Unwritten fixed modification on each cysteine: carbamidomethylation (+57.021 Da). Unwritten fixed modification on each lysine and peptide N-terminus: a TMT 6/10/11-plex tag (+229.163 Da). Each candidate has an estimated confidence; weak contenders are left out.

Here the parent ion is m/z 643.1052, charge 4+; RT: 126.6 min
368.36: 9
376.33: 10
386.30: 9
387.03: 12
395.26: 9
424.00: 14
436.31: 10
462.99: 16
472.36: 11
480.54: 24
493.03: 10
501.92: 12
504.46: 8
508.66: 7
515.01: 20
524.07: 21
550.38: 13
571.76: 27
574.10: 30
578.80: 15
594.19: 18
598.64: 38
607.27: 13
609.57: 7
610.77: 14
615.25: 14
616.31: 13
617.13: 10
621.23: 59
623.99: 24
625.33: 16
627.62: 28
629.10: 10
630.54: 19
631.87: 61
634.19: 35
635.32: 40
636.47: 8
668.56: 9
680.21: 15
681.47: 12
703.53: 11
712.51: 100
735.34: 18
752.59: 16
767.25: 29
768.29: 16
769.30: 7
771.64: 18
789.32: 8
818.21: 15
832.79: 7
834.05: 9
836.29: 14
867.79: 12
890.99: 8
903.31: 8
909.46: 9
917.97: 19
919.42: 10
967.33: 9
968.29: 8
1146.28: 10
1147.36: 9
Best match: ELYPGNYKPNVTHYFLR [near certain]
Modified residues: only the fixed ones; Elemental formula: C116[13C]8H183N27[15N]2O30; Calculated monoisotopic mass: 2568.3895 Da; Error: +0.9 ppm; Explained intensity: 33%; Bonds covered: 10 of 16; Source protein: NAD-dependent protein deacetylase sirtuin-3, mitochondrial (SIRT3, Q9NTG7); Position in protein: 198-214; Order taken from the database: E1-L2, Y7-K8, P9-N10, Y14-R17
Labelled peaks:
y4	598.64
y5	735.34
y5 2+	368.36
y6	836.29
y9 2+	574.10
y11 2+	834.05
y12 2+	890.99
y13 2+	919.42
b2	472.36
b3	635.32
b5	789.32
b6	903.31
b10 2+	818.21
b11 2+	867.79
b12 2+	917.97
b8-H2O 2+	703.53
b8 2+ or b14 3+	712.51
b3 13C	636.47

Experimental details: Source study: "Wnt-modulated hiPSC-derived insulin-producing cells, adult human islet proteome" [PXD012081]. The biological source of the sample is Homo sapiens. Sample details: run type: fraction series; material: hiPSC-derived pancreatic endocrine cells and adult pancreatic islets (mixed in TMT pool); extract: basic pH reversed-phase peptide fraction. The enzyme used for digestion was trypsin. Peptides were fragmented with CID and the spectra were recorded on Orbitrap Fusion. Fragment m/z values are accurate only to about 0.5.